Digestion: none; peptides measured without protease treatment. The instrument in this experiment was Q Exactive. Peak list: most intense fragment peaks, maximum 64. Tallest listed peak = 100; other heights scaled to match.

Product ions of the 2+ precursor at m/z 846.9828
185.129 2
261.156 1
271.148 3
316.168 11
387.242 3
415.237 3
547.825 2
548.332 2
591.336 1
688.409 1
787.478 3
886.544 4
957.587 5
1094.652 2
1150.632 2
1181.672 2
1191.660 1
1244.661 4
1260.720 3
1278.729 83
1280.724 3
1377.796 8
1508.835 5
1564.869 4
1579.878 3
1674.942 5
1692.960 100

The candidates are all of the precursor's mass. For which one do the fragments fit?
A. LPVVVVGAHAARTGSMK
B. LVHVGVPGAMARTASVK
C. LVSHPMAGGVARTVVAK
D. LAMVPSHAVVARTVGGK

Candidate D.

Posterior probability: 0.99
Annotated peaks: [(261.16, "y3"), (688.41, "y7"), (787.48, "y8"), (886.54, "y9"), (957.59, "y10"), (1094.65, "y11"), (547.83, "y11++"), (1181.67, "y12"), (591.34, "y12++"), (1278.73, "y13"), (1377.80, "y14"), (1508.84, "y15"), (1579.88, "y16"), (185.13, "b2"), (316.17, "b3"), (415.24, "b4"), (1260.72, "y13-H2O"), (387.24, "a4"), (1692.96, "parent")]